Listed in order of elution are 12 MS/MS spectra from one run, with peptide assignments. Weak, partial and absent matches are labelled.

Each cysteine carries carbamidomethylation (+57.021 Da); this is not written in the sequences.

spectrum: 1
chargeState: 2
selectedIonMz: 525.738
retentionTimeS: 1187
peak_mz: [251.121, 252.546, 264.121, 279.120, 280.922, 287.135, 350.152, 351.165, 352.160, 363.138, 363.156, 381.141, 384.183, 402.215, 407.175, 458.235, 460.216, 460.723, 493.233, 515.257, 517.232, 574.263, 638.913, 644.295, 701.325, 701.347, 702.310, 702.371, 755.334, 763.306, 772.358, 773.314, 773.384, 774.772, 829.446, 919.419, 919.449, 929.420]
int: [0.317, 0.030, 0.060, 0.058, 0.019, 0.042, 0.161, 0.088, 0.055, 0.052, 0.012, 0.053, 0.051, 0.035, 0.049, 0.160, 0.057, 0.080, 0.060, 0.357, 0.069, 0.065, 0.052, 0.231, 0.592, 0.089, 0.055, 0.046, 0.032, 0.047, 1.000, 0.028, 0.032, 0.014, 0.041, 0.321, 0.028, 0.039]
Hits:
* MFAGEGGPER (near certain, 99%)
Interpreted peaks: 772.358 -> y8; 701.325 -> y7; 515.257 -> y5; 919.419 -> y9; 251.121 -> a2; 644.295 -> y6; 350.152 -> b3; 458.235 -> y4; 351.165 -> y7^2; 517.232 -> prec-17^2; 279.120 -> b2; 460.216 -> y9^2; 384.183 -> y3-17; 407.175 -> b4; 287.135 -> y2-17; 755.334 -> y8-17

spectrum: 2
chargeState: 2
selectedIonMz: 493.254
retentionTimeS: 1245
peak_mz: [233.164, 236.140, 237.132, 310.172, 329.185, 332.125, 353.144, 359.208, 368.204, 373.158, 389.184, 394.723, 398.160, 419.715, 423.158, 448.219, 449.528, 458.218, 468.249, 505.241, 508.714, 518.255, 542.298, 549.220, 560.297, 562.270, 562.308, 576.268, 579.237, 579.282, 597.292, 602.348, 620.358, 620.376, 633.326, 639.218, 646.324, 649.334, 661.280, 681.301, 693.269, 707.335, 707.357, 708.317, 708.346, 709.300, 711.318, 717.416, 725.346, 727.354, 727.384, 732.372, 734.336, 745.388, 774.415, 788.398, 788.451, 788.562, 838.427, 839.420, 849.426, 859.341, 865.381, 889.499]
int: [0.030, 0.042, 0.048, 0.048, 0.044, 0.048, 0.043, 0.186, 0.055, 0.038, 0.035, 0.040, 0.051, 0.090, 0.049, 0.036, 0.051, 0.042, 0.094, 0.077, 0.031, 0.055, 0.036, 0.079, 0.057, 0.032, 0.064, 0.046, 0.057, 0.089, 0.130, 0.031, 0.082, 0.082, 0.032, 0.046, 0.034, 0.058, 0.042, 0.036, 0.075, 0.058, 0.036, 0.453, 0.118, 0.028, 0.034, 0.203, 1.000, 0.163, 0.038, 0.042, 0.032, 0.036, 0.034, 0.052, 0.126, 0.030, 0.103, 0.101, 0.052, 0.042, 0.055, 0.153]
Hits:
* FIQEGTYK (near certain, 99%)
Interpreted peaks: 725.346 -> y6; 708.317 -> y6-17; 597.292 -> y5; 838.427 -> y7; 468.249 -> y4; 419.715 -> y7^2; 579.282 -> y5-18; 707.335 -> y6-18; 518.255 -> b4; 310.172 -> y2; 233.164 -> a2

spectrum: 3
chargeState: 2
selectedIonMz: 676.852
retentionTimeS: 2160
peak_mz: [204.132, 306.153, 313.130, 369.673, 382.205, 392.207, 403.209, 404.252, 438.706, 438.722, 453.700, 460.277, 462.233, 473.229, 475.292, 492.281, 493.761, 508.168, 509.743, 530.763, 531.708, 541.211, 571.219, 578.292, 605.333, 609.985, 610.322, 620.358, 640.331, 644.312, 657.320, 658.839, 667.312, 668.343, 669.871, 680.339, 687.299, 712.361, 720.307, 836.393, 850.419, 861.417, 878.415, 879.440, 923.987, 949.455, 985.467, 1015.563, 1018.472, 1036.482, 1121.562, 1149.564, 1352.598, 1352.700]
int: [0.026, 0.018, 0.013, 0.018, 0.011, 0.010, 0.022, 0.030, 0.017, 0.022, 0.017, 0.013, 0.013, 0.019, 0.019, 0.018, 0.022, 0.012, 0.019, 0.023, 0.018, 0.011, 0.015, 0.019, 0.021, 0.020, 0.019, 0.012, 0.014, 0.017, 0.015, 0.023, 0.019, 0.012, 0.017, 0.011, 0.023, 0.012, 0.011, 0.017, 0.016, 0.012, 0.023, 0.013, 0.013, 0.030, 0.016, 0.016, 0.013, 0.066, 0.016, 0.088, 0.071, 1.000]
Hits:
* MNREYLAASLKG (very likely, 90%)
Interpreted peaks: 1352.700 -> prec; 1149.564 -> b10; 1036.482 -> b9; 949.455 -> b8; 404.252 -> y4; 204.132 -> y2; 878.415 -> b7; 475.292 -> y5; 509.743 -> b9-18^2; 850.419 -> a7; 1018.472 -> b9-18; 668.343 -> prec-17^2

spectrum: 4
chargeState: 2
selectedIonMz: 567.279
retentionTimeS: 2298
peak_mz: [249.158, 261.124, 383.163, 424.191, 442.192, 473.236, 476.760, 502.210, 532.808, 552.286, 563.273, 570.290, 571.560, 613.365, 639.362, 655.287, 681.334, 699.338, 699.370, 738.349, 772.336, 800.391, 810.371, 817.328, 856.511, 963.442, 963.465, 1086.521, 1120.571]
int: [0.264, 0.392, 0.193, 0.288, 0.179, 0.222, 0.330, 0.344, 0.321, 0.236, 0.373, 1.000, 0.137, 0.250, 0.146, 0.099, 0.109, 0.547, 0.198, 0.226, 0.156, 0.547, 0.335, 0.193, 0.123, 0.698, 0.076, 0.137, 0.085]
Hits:
* GLYTEPYYK (near certain, 99%)
Interpreted peaks: 570.290 -> y4; 963.442 -> y7; 699.338 -> y5; 800.391 -> y6; 473.236 -> y3; 681.334 -> y5-18

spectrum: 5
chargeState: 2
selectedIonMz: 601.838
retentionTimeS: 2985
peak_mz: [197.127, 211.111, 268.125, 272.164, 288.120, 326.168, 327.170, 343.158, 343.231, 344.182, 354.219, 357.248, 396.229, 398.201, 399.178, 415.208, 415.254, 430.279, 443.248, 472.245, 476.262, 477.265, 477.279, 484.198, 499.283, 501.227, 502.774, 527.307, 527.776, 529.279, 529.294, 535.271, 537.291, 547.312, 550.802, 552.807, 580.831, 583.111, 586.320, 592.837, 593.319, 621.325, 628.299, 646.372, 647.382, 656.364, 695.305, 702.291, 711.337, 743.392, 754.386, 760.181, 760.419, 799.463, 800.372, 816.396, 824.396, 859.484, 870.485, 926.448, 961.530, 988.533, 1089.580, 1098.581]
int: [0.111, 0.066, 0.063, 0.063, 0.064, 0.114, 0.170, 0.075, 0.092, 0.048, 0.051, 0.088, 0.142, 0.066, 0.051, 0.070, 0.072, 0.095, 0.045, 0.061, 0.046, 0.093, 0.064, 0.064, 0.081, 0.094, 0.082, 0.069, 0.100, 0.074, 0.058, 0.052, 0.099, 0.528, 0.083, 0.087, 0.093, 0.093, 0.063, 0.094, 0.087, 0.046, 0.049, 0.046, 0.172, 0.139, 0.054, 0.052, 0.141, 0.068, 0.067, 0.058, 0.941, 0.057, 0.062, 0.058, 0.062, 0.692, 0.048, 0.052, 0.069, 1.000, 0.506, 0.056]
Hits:
* ITEVNVADTLK (near certain, 99%)
Interpreted peaks: 988.533 -> y9; 760.419 -> y7; 859.484 -> y8; 547.312 -> y5; 1089.580 -> y10; 656.364 -> b6; 326.168 -> b3-18; 197.127 -> b2-18; 592.837 -> prec-18^2; 343.231 -> y3-18; 593.319 -> prec-17^2; 415.254 -> a4; 743.392 -> y7-17; 288.120 -> internal-ADT; 529.294 -> y5-18; 926.448 -> b9-17; 344.182 -> b3; 476.262 -> y4; 646.372 -> y6; 443.248 -> b4

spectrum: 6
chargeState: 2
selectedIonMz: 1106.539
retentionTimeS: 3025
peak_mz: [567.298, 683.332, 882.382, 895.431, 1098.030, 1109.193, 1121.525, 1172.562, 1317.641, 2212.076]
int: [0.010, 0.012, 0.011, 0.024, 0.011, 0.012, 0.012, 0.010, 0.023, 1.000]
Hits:
* YFKQDNVPETDENITGLTK (toss-up, 60%)
Interpreted peaks: 2212.076 -> prec; 895.431 -> b7; 1317.641 -> y12; 1121.525 -> b9; 1098.030 -> prec-17^2; 567.298 -> b4

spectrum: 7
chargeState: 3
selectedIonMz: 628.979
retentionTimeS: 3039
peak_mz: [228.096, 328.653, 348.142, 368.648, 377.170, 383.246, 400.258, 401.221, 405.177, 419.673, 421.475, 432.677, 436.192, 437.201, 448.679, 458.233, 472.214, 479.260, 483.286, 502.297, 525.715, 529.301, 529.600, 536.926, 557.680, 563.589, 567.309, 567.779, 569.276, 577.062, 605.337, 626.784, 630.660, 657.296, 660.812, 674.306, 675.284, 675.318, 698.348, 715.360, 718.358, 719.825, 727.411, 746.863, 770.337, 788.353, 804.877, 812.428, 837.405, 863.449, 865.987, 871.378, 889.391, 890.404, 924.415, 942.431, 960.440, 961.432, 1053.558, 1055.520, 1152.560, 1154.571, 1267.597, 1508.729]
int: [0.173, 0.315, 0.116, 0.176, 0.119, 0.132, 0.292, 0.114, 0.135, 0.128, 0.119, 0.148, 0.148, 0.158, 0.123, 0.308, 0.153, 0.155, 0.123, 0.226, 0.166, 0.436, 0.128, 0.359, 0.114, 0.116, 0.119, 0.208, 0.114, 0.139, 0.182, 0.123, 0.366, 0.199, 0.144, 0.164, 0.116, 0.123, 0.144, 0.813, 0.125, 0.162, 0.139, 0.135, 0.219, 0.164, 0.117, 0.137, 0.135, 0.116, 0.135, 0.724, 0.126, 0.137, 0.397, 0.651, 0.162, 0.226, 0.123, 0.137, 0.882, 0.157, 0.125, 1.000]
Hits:
* TSGLGIADPIATNDTPEGR (very likely, 90%)
Interpreted peaks: 1508.729 -> y15-18; 1152.560 -> y11-18; 715.360 -> b8; 871.378 -> y8-18; 942.431 -> y9-18; 529.301 -> b6; 328.653 -> y6-18^2; 458.233 -> y4; 770.337 -> y7-18; 657.296 -> y6-17; 228.096 -> b3-18; 674.306 -> y6; 788.353 -> y7; 960.440 -> y9; 472.214 -> y9-17^2; 436.192 -> y8-18^2; 812.428 -> b9; 1055.520 -> y10-18; 889.391 -> y8; 1267.597 -> y12-18

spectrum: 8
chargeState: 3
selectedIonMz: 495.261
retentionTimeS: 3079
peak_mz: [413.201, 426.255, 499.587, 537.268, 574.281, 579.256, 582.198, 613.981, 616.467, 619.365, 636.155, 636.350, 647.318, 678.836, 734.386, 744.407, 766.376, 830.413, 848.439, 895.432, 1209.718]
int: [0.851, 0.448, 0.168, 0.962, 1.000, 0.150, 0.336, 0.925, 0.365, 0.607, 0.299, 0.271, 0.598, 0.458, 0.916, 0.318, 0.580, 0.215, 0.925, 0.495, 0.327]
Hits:
* KSNLFGSNVFNEK (very likely, 90%)
Interpreted peaks: 537.268 -> y4; 848.439 -> b8; 734.386 -> b7; 830.413 -> b8-18

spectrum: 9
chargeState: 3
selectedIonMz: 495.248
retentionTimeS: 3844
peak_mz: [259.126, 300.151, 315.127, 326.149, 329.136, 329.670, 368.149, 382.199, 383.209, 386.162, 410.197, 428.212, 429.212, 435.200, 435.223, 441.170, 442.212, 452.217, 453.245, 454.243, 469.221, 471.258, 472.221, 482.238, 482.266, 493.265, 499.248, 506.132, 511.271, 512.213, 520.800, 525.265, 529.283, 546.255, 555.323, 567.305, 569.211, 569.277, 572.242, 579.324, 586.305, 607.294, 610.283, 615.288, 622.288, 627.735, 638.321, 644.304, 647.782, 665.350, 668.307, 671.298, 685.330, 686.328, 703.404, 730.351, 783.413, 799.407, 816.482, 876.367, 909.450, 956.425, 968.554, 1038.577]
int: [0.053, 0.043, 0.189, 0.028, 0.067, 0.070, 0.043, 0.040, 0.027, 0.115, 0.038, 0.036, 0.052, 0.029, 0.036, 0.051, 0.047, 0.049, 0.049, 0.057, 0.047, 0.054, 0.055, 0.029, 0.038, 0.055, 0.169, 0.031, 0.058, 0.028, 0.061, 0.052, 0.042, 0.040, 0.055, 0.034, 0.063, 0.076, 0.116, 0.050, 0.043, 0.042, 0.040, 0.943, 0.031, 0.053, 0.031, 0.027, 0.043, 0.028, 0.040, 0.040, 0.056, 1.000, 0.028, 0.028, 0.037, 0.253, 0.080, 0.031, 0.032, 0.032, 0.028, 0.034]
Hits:
* IGEQAWIAYYNR (near certain, 99%)
Interpreted peaks: 686.328 -> y5; 615.288 -> y4; 799.407 -> y6; 315.127 -> internal-GEQ; 499.248 -> b5; 386.162 -> internal-GEQA; 685.330 -> b6; 471.258 -> a5; 452.217 -> y3; 300.151 -> b3; 668.307 -> b6-17; 410.197 -> b4-18; 428.212 -> b4; 435.200 -> y3-17; 512.213 -> internal-AYYN

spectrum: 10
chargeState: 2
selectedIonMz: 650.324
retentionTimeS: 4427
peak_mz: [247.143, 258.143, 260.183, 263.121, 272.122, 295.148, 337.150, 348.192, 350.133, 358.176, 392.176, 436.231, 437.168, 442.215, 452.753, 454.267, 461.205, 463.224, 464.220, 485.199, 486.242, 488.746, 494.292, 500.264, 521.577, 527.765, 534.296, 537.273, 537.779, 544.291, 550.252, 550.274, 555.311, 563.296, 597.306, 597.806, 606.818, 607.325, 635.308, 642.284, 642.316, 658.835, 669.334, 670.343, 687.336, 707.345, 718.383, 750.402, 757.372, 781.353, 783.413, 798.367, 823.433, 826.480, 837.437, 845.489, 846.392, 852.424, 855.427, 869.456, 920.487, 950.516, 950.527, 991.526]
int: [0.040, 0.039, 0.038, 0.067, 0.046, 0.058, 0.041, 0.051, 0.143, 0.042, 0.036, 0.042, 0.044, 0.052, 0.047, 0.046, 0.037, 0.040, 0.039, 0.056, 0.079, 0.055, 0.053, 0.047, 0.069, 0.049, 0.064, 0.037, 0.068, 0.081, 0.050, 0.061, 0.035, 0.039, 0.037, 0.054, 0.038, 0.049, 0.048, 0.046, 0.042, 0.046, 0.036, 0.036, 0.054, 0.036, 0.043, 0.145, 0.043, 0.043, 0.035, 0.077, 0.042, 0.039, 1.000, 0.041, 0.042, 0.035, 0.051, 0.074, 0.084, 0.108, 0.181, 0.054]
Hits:
* DAYISVDFLEK (very likely, 90%)
Interpreted peaks: 837.437 -> y7; 750.402 -> y6; 350.133 -> b3; 950.516 -> y8; 348.192 -> internal-AYI; 550.252 -> b5; 463.224 -> b4; 258.143 -> y2-18

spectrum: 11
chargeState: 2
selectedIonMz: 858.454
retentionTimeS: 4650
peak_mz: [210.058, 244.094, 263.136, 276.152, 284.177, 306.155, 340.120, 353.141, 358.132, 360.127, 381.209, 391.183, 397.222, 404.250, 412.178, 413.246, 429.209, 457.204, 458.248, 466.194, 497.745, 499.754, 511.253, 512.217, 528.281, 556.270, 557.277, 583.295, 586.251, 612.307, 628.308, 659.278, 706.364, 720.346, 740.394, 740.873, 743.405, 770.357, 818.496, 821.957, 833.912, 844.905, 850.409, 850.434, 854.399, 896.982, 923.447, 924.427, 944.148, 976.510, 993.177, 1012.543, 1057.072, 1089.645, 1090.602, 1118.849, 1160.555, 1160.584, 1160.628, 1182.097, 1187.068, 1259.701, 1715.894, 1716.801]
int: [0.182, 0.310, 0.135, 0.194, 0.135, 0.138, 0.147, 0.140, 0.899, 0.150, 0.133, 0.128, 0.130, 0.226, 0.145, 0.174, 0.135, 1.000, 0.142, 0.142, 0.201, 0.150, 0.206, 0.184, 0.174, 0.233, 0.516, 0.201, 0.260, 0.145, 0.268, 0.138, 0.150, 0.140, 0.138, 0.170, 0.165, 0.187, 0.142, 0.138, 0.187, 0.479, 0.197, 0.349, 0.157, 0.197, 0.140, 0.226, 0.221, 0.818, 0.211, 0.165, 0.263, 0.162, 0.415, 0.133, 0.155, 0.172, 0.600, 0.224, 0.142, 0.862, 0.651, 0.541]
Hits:
* NENVVALCADLIGSLK (very likely, 90%)
Interpreted peaks: 457.204 -> b4; 358.132 -> b3; 1259.701 -> y12; 976.510 -> y9; 1715.894 -> prec; 1160.628 -> y11; 244.094 -> b2; 556.270 -> b5; 404.250 -> y4; 340.120 -> b3-18; 740.394 -> b7; 429.209 -> a4

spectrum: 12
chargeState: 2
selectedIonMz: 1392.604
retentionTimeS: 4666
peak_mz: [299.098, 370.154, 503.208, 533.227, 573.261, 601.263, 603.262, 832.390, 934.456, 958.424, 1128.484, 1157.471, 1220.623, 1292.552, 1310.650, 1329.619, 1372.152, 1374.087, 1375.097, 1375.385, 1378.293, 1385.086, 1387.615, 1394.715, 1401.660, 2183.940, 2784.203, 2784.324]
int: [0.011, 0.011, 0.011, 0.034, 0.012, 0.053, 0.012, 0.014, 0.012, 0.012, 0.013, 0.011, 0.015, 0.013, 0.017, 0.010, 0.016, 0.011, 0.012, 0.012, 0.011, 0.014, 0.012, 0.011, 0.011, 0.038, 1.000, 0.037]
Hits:
* ADVWEPDESVYWGSETTWLGGDER (toss-up, 60%)
Interpreted peaks: 2784.203 -> prec; 601.263 -> b5; 2183.940 -> y19; 533.227 -> y5; 832.390 -> y7; 1128.484 -> b10; 573.261 -> a5

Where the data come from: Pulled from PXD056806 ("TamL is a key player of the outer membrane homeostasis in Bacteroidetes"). In terms of species, the sample is from Flavobacterium johnsoniae. Conditions of this sample: medium: CYE medium. Enzymatic digestion was performed using trypsin. The peptides were measured on timsTOF Pro.